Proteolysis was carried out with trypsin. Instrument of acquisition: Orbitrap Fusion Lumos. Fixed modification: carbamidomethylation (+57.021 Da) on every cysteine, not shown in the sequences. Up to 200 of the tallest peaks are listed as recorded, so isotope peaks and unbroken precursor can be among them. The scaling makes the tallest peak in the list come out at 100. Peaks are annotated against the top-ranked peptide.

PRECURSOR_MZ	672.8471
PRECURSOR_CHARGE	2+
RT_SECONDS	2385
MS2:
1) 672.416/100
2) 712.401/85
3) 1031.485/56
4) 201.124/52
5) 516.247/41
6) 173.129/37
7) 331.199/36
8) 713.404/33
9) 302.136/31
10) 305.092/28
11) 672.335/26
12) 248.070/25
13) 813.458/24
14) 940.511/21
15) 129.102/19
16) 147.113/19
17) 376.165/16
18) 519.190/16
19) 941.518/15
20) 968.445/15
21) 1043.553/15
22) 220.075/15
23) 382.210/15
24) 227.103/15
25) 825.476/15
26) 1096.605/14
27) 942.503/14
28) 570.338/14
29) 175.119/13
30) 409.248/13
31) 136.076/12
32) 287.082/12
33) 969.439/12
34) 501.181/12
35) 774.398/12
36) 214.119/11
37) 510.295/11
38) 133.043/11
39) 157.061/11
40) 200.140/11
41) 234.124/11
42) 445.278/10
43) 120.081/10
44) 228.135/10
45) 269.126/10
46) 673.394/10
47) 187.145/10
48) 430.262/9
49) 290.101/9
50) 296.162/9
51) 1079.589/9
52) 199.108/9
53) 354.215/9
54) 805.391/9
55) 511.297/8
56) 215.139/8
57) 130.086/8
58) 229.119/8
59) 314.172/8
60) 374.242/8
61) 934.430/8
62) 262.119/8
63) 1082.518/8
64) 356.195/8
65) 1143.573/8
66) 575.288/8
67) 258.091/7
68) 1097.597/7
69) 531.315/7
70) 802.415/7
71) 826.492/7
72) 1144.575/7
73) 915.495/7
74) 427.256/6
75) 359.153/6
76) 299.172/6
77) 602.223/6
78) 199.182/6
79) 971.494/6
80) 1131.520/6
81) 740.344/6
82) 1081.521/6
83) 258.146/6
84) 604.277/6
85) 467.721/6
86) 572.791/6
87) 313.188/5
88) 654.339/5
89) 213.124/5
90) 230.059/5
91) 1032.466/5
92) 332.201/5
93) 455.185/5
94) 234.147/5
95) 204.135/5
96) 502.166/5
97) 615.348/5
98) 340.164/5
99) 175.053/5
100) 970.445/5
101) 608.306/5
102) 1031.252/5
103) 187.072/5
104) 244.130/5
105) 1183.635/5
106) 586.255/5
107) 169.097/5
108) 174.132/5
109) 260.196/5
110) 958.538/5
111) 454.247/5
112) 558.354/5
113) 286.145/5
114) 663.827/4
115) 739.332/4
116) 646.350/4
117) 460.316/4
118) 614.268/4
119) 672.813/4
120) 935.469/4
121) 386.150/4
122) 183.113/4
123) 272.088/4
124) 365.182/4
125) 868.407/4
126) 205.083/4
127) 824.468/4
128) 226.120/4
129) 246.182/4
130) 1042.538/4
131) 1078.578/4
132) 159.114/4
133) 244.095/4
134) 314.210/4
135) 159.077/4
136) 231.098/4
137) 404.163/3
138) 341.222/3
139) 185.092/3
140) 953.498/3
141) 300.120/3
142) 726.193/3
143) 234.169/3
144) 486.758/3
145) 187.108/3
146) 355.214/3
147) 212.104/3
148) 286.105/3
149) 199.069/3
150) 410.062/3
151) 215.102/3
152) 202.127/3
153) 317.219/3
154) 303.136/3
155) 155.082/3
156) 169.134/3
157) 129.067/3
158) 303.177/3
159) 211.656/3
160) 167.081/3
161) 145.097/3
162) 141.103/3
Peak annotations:
mz,ion
147.113,y1
246.182,y2
430.262,y4
531.315,y5
646.350,y6
774.398,y7
934.430,y8
467.721,y8++
1031.485,y9
516.247,y9++
572.791,y10++
201.124,b2
314.210,b3
129.102,y1-H2O
130.086,y1-NH3
183.113,b2-H2O
173.129,a2
386.150,internal-PCQ
501.181,internal-PCQD
602.223,internal-PCQDT
133.043,C(cam) immonium
174.132,a2 isotope
202.127,b2 isotope
Proposed sequence: SLLPCQDTPSVK
Conf.: 0.99
Chemical formula: C57H97N15O20S | Monoisotopic mass: 1343.6755 Da | Mass error: +3.1 ppm | Share of listed intensity explained: 21% | Backbone bonds with an ion: 9 of 11 | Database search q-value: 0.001